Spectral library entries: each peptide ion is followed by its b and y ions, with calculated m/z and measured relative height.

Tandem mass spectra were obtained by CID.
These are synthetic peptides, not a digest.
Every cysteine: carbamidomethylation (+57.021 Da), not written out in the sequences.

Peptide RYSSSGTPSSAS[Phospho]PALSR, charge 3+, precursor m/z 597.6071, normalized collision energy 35
175.119	1	y1
262.151	13	y2
272.166	10	y5(2+)
319.648	1	b6(2+)
320.172	1	b2
355.665	2	y6(2+)
370.172	8	b7(2+)
375.235	7	y3
391.184	4	y7(2+)
407.204	1	b3
418.698	5	b8(2+)
434.700	12	y8(2+)
446.272	5	y4
462.215	5	b9(2+)
478.216	9	y9(2+)
494.236	13	b4
505.731	8	b10(2+)
526.742	100	y10(2+)
541.249	16	b11(2+)
543.325	29	y5
577.266	11	y11(2+)
581.268	10	b5
605.777	2	y12(2+)
624.748	2	b12(2+)
638.289	8	b6
649.293	2	y13(2+)
673.275	4	b13(2+)
692.809	3	y14(2+)
708.793	6	b14(2+)
710.323	20	y6
736.325	1	y15(2+)
739.337	64	b7
765.335	21	b15(2+)
781.360	29	y7
808.851	3	b16(2+)
817.857	1	y16(2+)
868.392	8	y8
923.422	4	b9
955.424	8	y9
1010.454	2	b10
1052.477	7	y10

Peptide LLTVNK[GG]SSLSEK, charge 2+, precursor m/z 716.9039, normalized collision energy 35
227.175	4	b2
276.155	3	y2
328.223	7	b3
363.187	14	y3
427.292	2	b4
476.271	5	y4
503.762	19	y8(2+)
541.334	4	b5
553.296	8	y9(2+)
563.304	12	y5
603.820	100	y10(2+)
643.851	1	b11(2+)
650.336	35	y6
660.362	38	y11(2+)
783.472	13	b6
870.504	6	b7
892.473	19	y7
957.536	3	b8
1006.516	48	y8
1070.620	11	b9
1105.585	17	y9
1157.652	3	b10
1206.632	20	y10
1286.695	6	b11

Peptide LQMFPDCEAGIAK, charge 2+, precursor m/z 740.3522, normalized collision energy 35
242.150	13	b2
373.190	14	b3
388.255	2	y4
459.293	2	y5
480.726	5	y9(2+)
520.259	16	b4
554.261	2	y10(2+)
588.335	1	y6
619.781	5	y11(2+)
683.810	3	y12(2+)
732.339	7	b6
748.366	3	y7
863.393	2	y8
960.445	100	y9
1021.412	2	b8
1092.449	2	b9
1107.514	31	y10
1238.554	39	y11
1262.554	6	b11
1333.592	2	b12

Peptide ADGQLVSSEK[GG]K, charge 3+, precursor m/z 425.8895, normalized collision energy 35
147.113	5	y1
187.071	12	b2
195.129	4	y2(2+)
244.093	6	b3
259.650	1	y3(2+)
303.166	13	y4(2+)
346.682	85	y5(2+)
372.151	13	b4
389.251	25	y2
396.217	44	y6(2+)
452.759	26	y7(2+)
485.235	80	b5
516.788	18	y8(2+)
518.293	29	y3
545.299	54	y9(2+)
565.278	8	b10(2+)
584.304	28	b6
602.812	63	y10(2+)
605.325	30	y4
671.336	4	b7
692.357	100	y5
791.426	3	y6
887.411	2	b9
904.510	2	y7

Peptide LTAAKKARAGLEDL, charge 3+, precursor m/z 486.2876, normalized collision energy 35
215.139	7	b2
247.129	10	y2
357.213	1	b4
420.774	2	b8(2+)
541.346	10	b11(2+)
550.825	2	y10(2+)
586.343	7	y11(2+)
605.867	74	b12(2+)
613.403	15	b6
621.862	83	y12(2+)
663.380	100	b13(2+)
672.386	39	y13(2+)

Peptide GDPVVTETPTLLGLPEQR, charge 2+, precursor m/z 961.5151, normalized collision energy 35
303.178	6	y2
369.177	3	b4
468.245	16	b5
529.273	91	y4
569.293	9	b6
642.357	11	y5
698.336	25	b7
699.378	68	y6
777.430	3	y14(2+)
799.383	54	b8
812.462	29	y7
826.965	2	y15(2+)
875.491	35	y16(2+)
896.436	4	b9
925.547	10	y8
933.004	3	y17(2+)
997.484	3	b10
1026.594	3	y9
1110.568	16	b11
1123.647	100	y10
1223.652	36	b12
1224.695	69	y11
1280.673	7	b13
1353.737	17	y12
1393.757	62	b14
1454.785	39	y13
1553.853	7	y14
1619.853	2	b16
1747.911	3	b17

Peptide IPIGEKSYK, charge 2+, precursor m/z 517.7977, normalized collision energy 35
211.144	5	b2
324.228	2	b3
397.208	3	y3
412.729	7	y7(2+)
461.256	100	y8(2+)
510.292	2	b5
525.303	2	y4
638.387	1	b6
654.346	1	y5
711.367	14	y6
824.451	14	y7
888.483	3	b8
921.504	6	y8

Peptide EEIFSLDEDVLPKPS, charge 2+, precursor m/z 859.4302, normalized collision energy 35
259.092	2	b2
331.198	9	y3
372.177	4	b3
428.250	100	y4
519.245	3	b4
541.334	77	y5
606.277	2	b5
640.403	8	y6
673.846	5	y12(2+)
719.361	6	b6
730.388	6	y13(2+)
755.430	12	y7
758.383	3	b13(2+)
794.909	2	y14(2+)
806.909	14	b14(2+)
834.388	6	b7
884.472	9	y8
963.431	4	b8
999.499	35	y9
1078.458	9	b9
1112.583	13	y10
1177.526	47	b10
1199.615	27	y11
1290.610	93	b11
1346.684	16	y12
1387.663	4	b12
1459.768	3	y13
1515.758	14	b13

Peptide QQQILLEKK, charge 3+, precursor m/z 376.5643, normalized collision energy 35
147.113	11	y1
257.124	2	b2
259.171	8	y4(2+)
275.208	2	y2
315.713	15	y5(2+)
404.250	3	y3
436.284	39	y7(2+)
491.290	28	b8(2+)
498.267	12	b4
500.314	100	y8(2+)
517.334	10	y4
611.351	5	b5
630.419	2	y5
853.478	3	b7

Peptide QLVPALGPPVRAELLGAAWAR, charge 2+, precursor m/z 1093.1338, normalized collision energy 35
341.218	13	b3
503.272	7	y4
574.310	7	y5
607.344	7	y11(2+)
631.331	13	y6
679.414	7	b7
705.404	13	y13(2+)
721.430	7	b14(2+)
744.415	20	y7
753.931	20	y14(2+)
776.466	13	b8
782.441	27	y15(2+)
838.983	13	y16(2+)
857.499	73	y8
874.502	13	y17(2+)
877.520	7	b18(2+)
923.028	53	y18(2+)
970.559	13	b19(2+)
972.588	20	b10
986.542	27	y9
1006.078	13	b20(2+)
1029.105	100	y20(2+)
1057.579	40	y10
1128.689	7	b11
1328.769	47	b13
1441.853	20	b14
1554.937	7	b15
1563.875	13	y15
1682.995	13	b17
1754.032	13	b18

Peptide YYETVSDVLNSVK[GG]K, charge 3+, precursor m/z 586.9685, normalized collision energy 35
327.134	22	b2
345.201	3	y5(2+)
389.251	8	y2
401.743	6	y6(2+)
451.277	3	y7(2+)
456.177	9	b3
488.319	8	y3
508.790	3	y8(2+)
552.306	16	y9(2+)
557.224	4	b4
575.351	25	y4
601.841	6	y10(2+)
652.364	32	y11(2+)
656.293	5	b5
689.394	29	y5
716.886	100	y12(2+)
743.325	1	b6
798.417	22	y13(2+)
802.478	10	y6
806.896	2	b13(2+)
858.352	8	b7
957.420	10	b8
1103.605	1	y9